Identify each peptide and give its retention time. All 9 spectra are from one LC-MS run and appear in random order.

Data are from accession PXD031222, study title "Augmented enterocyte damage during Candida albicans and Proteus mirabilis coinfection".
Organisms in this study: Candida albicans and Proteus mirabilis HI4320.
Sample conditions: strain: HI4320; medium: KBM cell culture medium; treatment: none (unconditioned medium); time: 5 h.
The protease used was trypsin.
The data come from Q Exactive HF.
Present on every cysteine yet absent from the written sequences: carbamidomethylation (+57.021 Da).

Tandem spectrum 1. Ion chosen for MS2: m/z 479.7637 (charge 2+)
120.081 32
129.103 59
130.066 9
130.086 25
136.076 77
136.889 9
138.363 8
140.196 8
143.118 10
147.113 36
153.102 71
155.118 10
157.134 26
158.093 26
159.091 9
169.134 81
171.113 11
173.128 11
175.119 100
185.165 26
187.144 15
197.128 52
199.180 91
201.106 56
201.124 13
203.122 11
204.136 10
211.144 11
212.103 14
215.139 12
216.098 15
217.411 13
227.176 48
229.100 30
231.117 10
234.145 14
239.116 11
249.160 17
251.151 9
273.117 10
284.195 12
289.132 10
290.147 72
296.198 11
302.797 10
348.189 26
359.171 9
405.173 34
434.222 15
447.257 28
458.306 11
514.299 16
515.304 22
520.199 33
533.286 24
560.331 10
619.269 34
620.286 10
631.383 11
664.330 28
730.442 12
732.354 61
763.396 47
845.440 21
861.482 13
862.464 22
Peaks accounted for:
175.119 y1
290.147 y2
405.173 y3
520.199 y4
619.269 y5
732.354 y6
845.440 y7
227.176 b2
158.093 y1-17
273.117 y2-17
199.180 a2
Proposed peptide: ILLVDDDR (99%)
Retention time: 47.8 min

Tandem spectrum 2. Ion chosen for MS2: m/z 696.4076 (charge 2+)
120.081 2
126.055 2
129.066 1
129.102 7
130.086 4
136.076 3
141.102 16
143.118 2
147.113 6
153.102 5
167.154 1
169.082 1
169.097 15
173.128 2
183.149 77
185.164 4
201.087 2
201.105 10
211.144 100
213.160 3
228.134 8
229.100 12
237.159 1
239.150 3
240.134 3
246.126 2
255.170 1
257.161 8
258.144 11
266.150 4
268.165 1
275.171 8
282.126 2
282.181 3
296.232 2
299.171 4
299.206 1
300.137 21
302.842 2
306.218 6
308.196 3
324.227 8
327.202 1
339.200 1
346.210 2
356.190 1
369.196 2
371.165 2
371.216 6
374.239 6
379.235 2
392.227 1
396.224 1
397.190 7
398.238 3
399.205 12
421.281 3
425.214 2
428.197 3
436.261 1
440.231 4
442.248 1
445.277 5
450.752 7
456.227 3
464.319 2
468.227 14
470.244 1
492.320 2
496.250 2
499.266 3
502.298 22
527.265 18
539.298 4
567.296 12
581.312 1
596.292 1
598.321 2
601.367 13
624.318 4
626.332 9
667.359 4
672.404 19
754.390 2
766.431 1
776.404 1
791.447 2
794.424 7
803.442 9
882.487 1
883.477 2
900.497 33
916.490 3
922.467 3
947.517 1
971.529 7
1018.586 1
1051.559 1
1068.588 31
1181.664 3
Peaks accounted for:
147.113 y1
275.171 y2
374.239 y3
445.277 y4
502.298 y5
601.367 y6
672.404 y7
803.442 y8
900.497 y9
450.752 y9^2
971.529 y10
1068.588 y11
1181.664 y12
211.144 b2
324.227 b3
421.281 b4
492.320 b5
791.447 b8
129.102 y1-18
130.086 y1-17
257.161 y2-18
258.144 y2-17
883.477 y9-17
1051.559 y11-17
306.218 b3-18
183.149 a2
296.232 a3
129.066 GA internal
141.102 PA-28 internal
169.097 PA internal
201.105 PM-28 internal
228.134 VQ internal
229.100 PM internal
266.150 PAP internal
282.181 IPA internal
299.171 AVQ internal
300.137 APM internal
308.196 PIP internal
327.202 VGAV internal
356.190 GAVQ internal
379.235 PIPA internal
397.190 PAPM internal
399.205 PMAV internal
456.227 PMAVG internal
468.227 PAPMA internal
527.265 PMAVGA internal
567.296 PAPMAV internal
Proposed peptide: LPIPAPMAVGAVQK (99%)
Retention time: 98.8 min

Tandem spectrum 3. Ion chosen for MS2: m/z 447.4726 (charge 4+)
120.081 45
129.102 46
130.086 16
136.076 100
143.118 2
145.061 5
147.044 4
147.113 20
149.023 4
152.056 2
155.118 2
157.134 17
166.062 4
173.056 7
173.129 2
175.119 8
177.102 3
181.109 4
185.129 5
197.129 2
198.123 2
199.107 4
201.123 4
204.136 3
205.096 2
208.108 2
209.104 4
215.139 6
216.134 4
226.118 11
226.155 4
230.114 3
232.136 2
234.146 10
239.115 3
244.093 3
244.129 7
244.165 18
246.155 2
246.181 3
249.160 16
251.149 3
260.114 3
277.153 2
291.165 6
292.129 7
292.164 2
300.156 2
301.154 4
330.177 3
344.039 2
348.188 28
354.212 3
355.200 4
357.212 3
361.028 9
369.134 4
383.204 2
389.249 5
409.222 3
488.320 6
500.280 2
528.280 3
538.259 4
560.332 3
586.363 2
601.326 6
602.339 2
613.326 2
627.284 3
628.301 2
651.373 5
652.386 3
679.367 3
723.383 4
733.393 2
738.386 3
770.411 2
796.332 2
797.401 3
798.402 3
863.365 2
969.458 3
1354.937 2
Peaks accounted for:
147.113 y1
244.165 y2
500.280 y4
601.326 y5
738.386 y6
969.458 y8
277.153 b2
129.102 y1-18
130.086 y1-17
226.155 y2-18
354.212 y3-18
355.200 y3-17
292.164 y5-18^2
249.160 a2
145.061 SG internal
173.129 LS-28 internal
177.102 GF-28 internal
181.109 HA-28 internal
198.123 QP-28 internal
201.123 LS internal
205.096 GF internal
209.104 HA internal
226.118 QP internal
230.114 TQ internal
239.115 HT internal
251.149 IH internal
292.129 SGF internal
369.134 HAC internal
120.081 F immonium
136.076 Y immonium
Proposed peptide: YLSGFIHACHTQQPK (99%)
Retention time: 40.0 min

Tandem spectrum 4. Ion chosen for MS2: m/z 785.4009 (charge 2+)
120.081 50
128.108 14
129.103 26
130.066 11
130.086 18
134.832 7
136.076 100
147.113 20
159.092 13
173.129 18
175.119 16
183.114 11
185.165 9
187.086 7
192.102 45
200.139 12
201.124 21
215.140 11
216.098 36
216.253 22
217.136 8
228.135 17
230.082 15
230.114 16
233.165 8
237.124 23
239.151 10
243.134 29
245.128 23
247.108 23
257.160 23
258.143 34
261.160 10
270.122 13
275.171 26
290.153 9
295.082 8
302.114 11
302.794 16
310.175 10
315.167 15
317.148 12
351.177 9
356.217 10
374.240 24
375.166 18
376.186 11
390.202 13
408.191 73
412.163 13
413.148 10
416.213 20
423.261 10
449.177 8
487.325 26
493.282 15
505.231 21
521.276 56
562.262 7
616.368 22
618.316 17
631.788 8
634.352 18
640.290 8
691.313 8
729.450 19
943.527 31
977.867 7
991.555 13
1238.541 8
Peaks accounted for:
147.113 y1
275.171 y2
374.240 y3
487.325 y4
616.368 y5
729.450 y6
991.555 y8
129.103 y1-18
130.086 y1-17
257.160 y2-18
258.143 y2-17
247.108 b2-18
375.166 b3-18
237.124 a2
356.217 IEL internal
376.186 DFI internal
390.202 FIE internal
505.231 DFIE internal
562.262 WDFI internal
120.081 F immonium
136.076 Y immonium
159.092 W immonium
Proposed peptide: YTQWDFIELVQK (99%)
Retention time: 153.5 min

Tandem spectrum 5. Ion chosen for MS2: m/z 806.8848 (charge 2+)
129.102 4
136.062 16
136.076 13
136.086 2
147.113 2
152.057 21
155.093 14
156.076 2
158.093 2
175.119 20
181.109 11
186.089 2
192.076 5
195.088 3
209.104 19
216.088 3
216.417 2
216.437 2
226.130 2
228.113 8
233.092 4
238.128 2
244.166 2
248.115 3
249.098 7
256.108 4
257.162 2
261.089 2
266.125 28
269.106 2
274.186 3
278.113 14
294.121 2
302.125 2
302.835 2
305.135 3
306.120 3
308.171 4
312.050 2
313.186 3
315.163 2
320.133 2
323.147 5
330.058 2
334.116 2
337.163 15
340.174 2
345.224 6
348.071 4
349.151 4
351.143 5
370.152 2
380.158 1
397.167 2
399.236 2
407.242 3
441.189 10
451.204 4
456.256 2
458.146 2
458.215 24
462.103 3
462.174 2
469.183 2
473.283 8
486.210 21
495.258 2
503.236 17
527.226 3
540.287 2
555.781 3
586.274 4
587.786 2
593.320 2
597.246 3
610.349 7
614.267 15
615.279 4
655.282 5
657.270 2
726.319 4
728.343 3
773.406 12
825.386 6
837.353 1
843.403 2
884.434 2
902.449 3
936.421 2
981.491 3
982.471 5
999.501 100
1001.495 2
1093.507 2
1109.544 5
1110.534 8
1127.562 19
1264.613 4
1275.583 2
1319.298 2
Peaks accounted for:
175.119 y1
274.186 y2
345.224 y3
473.283 y4
773.406 y6
902.449 y7
999.501 y8
1127.562 y9
1264.613 y10
278.113 b2
349.151 b3
486.210 b4
614.267 b5
158.093 y1-17
257.162 y2-17
456.256 y4-17
593.320 y5-17
884.434 y7-18
981.491 y8-18
982.471 y8-17
1109.544 y9-18
1110.534 y9-17
261.089 b2-17
469.183 b4-17
597.246 b5-17
458.215 a4
586.274 a5
181.109 AH-28 internal
186.089 NA internal
209.104 AH internal
238.128 HQ-28 internal
266.125 HQ internal
323.147 NAH internal
337.163 AHQ internal
451.204 NAHQ internal
527.226 PEYH internal
655.282 PEYHQ internal
726.319 PEYHQA internal
136.076 Y immonium
Proposed peptide: YNAHQPEYHQAVR (99%)
Retention time: 17.1 min

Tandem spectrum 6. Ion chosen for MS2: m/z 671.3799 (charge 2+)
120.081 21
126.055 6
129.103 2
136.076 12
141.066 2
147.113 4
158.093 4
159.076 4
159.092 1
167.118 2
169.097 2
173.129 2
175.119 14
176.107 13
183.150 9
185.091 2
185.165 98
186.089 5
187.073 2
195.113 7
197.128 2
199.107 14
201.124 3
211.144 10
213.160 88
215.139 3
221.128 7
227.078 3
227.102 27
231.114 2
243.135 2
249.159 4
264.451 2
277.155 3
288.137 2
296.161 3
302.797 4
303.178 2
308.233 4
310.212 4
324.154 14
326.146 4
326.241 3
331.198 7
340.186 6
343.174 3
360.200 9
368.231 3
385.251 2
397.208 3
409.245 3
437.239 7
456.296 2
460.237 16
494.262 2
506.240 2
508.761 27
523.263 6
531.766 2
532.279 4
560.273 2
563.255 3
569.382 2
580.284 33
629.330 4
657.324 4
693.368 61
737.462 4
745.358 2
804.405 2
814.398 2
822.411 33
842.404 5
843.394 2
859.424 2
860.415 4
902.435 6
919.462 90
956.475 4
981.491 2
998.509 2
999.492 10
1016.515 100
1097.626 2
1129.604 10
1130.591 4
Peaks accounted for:
175.119 y1
303.178 y2
360.200 y3
523.263 y4
580.284 y5
693.368 y6
822.411 y7
919.462 y8
460.237 y8^2
1016.515 y9
508.761 y9^2
1129.604 y10
213.160 b2
326.241 b3
158.093 y1-17
343.174 y3-17
506.240 y4-17
563.255 y5-17
804.405 y7-18
902.435 y8-17
998.509 y9-18
999.492 y9-17
308.233 b3-18
185.165 a2
167.118 PP-28 internal
183.150 IP-28 internal
186.089 GQ internal
195.113 PP internal
199.107 PE-28 internal
211.144 IP internal
215.139 EL-28 internal
227.102 PE internal
243.135 EL internal
310.212 VIP internal
324.154 PPE internal
340.186 PEL internal
397.208 PELG internal
437.239 IPPE internal
494.262 PPELG internal
560.273 PELGY internal
657.324 PPELGY internal
136.076 Y immonium
Proposed peptide: LVIPPELGYGQR (99%)
Retention time: 98.8 min

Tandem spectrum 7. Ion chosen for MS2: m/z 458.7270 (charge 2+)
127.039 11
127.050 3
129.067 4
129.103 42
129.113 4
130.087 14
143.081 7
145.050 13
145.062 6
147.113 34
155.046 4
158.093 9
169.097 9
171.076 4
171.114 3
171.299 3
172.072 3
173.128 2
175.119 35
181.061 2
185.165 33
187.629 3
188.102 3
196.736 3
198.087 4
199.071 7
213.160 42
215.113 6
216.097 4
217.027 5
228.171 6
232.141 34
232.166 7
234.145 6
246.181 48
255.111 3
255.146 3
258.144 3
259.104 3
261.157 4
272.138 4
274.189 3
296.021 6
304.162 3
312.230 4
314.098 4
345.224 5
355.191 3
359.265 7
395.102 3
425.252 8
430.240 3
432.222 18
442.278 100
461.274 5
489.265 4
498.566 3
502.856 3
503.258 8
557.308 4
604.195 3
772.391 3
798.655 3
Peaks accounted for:
175.119 y1
274.189 y2
345.224 y3
442.278 y4
557.308 y5
772.391 y7
145.062 b2
259.104 b3
158.093 y1-17
425.252 y4-17
127.050 b2-18
129.113 R immonium
Proposed peptide: SGNTDPAVR (99%)
Retention time: 10.4 min

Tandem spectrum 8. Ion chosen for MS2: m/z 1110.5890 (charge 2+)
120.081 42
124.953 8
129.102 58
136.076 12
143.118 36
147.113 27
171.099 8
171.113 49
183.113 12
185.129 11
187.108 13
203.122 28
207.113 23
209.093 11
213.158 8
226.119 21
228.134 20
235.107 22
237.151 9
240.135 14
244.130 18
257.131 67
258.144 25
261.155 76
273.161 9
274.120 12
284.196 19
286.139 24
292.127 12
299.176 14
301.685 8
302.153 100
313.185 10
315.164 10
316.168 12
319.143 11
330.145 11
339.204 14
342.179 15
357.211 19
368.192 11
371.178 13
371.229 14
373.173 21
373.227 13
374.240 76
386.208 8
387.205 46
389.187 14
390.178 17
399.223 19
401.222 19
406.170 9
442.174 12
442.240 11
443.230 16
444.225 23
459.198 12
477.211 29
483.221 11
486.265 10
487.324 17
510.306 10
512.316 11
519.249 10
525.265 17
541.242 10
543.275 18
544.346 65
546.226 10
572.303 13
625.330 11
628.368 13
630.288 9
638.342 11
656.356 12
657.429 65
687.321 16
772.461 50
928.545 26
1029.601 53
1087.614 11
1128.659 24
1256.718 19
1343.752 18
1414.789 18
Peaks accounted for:
147.113 y1
261.155 y2
374.240 y3
487.324 y4
544.346 y5
657.429 y6
772.461 y7
928.545 y9
1029.601 y10
1128.659 y11
1256.718 y13
1343.752 y14
1414.789 y15
171.113 b2
302.153 b3
401.222 b4
129.102 y1-18
244.130 y2-17
357.211 y3-17
143.118 a2
373.227 a4
187.108 VS internal
207.113 SF-28 internal
228.134 LN internal
235.107 SF internal
240.135 VTG-18 internal
258.144 VTG internal
274.120 SFG-18 internal
284.196 LGI internal
286.139 DLG internal
292.127 SFG internal
315.164 SGAV internal
373.173 TGVD internal
390.178 FGNA internal
399.223 DLGI internal
406.170 SFGN internal
120.081 F immonium
Proposed peptide: GLMVSFGNASGAVTGVDLGILNK (99%)
Retention time: 159.4 min

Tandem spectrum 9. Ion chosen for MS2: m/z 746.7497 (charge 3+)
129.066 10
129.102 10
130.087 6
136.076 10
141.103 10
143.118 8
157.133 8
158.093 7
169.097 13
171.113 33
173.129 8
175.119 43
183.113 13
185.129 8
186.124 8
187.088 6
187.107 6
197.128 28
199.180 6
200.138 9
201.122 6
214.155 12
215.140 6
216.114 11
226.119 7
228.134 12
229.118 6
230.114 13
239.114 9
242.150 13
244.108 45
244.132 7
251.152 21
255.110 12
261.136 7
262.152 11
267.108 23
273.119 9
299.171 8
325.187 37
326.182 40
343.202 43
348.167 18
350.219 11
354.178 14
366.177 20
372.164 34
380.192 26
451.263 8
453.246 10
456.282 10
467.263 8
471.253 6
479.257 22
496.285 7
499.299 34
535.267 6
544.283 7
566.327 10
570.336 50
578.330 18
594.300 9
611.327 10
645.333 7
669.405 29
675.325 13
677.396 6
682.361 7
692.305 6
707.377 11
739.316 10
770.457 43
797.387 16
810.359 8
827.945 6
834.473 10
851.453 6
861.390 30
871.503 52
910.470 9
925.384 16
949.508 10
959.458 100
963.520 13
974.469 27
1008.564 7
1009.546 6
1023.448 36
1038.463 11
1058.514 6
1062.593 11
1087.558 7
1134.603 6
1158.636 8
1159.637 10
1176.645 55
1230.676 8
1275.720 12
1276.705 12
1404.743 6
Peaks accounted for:
175.119 y1
499.299 y5
570.336 y6
669.405 y7
770.457 y8
871.503 y9
1008.564 y10
1176.645 y12
1275.720 y13
1404.743 y14
827.945 y16^2
171.113 b2
242.150 b3
299.171 b4
834.473 b9
963.520 b10
1062.593 b11
1159.637 b12
1230.676 b13
158.093 y1-17
326.182 y3-17
1158.636 y12-18
467.263 b6-18
566.327 b7-18
143.118 a2
214.155 a3
228.134 VAG internal
273.119 GAGS internal
325.187 AGVP internal
348.167 HEV-18 internal
350.219 VLH internal
366.177 HEV internal
380.192 LHE internal
479.257 VLHE internal
Proposed peptide: IGAGSVVLHEVPAHTTVAGVPAR (99%)
Looks chimeric with: LTQLLDAGM(ox)NVM(ox)R, 2+, precursor 747.38. Ions: b2 215.140, b4 456.282, y4 535.267, y7 810.359, y8 925.384, y9 1038.463
Retention time: 68.1 min